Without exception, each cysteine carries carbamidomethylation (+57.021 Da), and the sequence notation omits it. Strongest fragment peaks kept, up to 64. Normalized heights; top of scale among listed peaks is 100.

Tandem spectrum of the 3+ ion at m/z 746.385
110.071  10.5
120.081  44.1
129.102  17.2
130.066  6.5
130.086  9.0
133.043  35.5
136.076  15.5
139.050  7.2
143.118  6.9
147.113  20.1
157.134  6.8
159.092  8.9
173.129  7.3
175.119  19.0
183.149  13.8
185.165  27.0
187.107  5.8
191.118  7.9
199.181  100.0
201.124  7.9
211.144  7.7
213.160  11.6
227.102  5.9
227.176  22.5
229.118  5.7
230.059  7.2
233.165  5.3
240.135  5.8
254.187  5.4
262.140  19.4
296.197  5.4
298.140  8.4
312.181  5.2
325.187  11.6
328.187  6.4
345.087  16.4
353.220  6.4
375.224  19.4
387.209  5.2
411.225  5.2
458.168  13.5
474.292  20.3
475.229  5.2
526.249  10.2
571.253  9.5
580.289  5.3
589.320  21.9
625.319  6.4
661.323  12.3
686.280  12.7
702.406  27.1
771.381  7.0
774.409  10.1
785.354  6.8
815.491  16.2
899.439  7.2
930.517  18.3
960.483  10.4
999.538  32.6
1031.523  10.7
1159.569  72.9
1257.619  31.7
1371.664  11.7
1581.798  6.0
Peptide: VLGTVGEPINPEAWLWYHR
Reliability: 99%
Elemental formula: C106H153N27O27 | Calculated monoisotopic mass: 2236.1429 Da | Share of listed intensity explained: 23% | Residues the ladder does not order: V1-L2, G3-E7, P8-I9, P11-E12, W16-Y17
Peak annotations:
1257.619: y9
185.165: a2
175.119: y1
136.076: Imm-Y
661.323: y4
1371.664: y10
213.160: b2
325.187: internal-PIN
1031.523: y7
110.071: Imm-H
960.483: y6
774.409: y5
159.092: Imm-W
298.140: internal-PEA
353.220: b4-H2O
1581.798: y12
312.181: y2

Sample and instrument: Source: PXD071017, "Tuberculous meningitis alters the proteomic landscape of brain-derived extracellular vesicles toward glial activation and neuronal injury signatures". Species: Oryctolagus cuniculus. Recorded for this sample: material: brain-derived extracellular vesicles. Proteins were subjected to digestion with trypsin. Run on Orbitrap Exploris 240.